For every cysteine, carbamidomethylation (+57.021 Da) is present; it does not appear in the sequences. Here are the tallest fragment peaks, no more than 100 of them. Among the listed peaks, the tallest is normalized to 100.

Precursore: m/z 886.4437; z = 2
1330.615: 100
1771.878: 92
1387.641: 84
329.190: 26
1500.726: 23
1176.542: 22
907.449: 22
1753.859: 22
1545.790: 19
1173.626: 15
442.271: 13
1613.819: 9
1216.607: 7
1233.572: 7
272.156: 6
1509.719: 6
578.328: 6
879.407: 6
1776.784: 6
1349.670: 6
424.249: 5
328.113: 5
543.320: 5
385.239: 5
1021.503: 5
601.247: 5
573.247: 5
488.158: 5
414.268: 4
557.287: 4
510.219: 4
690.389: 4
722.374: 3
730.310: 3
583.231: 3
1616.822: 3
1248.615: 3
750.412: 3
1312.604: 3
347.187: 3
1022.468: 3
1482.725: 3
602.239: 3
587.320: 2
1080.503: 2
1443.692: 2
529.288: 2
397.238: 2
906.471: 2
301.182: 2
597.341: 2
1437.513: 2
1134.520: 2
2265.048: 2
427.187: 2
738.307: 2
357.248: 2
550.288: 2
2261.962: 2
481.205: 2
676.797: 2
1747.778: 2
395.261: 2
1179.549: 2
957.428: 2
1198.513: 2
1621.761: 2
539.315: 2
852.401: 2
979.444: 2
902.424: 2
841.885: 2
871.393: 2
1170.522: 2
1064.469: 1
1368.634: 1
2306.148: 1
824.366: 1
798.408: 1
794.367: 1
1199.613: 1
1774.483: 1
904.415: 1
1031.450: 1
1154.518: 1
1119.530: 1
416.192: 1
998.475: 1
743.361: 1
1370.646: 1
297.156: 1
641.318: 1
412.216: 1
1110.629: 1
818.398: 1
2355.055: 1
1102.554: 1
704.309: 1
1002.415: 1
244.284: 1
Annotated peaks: 329.190 y(3) | 543.320 y(5) | 690.389 y(6) | 907.449 y(8) | 1022.468 y(9) | 1176.542 y(11) | 1233.572 y(12) | 1387.641 y(14) | 1500.726 y(15) | 1613.819 y(16) | 272.156 b(3) | 385.239 b(4) | 442.271 b(5) | 539.315 b(6) | 750.412 b(9) | 1330.615 b(14) | 1443.692 b(15) | 1482.725 y(15)-H2O | 798.408 y(16)-H2O 2+ | 424.249 b(5)-H2O | 578.328 b(7)-H2O | 1064.469 b(12)-H2O | 1312.604 b(14)-H2O | 357.248 a(4) | 414.268 a(5) | 1771.878 p | 481.205 int PGPGDG
Possible identities:
1. TGLLGPGPGDGCFTLPGR - 99%
Modified residues: only the fixed ones
Chemical formula: C77H122N22O24S
Monoisotopic mass: 1770.8723 Da
Error: +0.3 ppm
Matched intensity: 67%
Bonds covered: 12 of 17
Species: Mus musculus
Observed mass: 1770.873 Da
Order not shown by the fragments: T1-G2, P8-G9, G11-C12, P16-R18

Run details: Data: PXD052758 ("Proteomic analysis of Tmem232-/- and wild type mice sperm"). organism=Mus musculus. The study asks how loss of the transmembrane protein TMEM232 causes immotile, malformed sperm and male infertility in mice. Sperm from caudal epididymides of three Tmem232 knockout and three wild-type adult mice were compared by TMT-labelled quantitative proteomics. Recorded for this sample: material: sperm from caudal epididymis; time: 8 weeks old; multiplexed genotypes: Tmem232 knockout and wild type. Enzymatic digestion was performed using trypsin. Mass spectrometer used: timsTOF Pro. Peaks come from MaxQuant's processed lists, in which most multiply charged fragments are given as 1+.